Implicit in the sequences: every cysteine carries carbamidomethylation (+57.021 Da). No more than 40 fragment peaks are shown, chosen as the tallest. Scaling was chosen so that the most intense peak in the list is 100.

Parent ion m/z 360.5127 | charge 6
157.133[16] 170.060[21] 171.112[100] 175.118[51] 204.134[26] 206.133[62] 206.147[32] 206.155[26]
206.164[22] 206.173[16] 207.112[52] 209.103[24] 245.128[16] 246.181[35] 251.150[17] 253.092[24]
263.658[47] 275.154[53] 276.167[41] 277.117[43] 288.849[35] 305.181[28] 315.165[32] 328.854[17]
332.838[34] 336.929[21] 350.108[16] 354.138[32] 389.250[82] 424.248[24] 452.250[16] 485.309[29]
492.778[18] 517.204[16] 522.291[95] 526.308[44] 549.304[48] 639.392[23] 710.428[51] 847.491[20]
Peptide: SGVTDHYALDDHHALHLTR, probable
Formula: C93H140N30O30; Protein match: Methylcrotonoyl-CoA carboxylase beta chain, mitochondrial (Mccc2, Q3ULD5); Protein positions: 270-288; Species: Mus musculus; Stretches of unproven order: S1-D11
Ion assignments: 175.118 -> y1 | 263.658 -> y4++ | 276.167 -> y2 | 328.854 -> y8+++ | 354.138 -> int TDH | 389.250 -> y3 | 424.248 -> y7++ | 492.778 -> y8++ | 517.204 -> int TDHY | 526.308 -> y4 | 639.392 -> y5 | 710.428 -> y6 | 847.491 -> y7

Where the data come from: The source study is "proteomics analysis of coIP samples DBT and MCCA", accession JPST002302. The sample is from Mus musculus. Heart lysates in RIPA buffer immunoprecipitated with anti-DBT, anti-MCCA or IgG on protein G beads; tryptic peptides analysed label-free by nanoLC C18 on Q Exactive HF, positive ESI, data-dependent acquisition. The sample: treatment: anti-MCCA antibody pull-down. Peptides were produced with trypsin as the protease. Fragmented using HCD.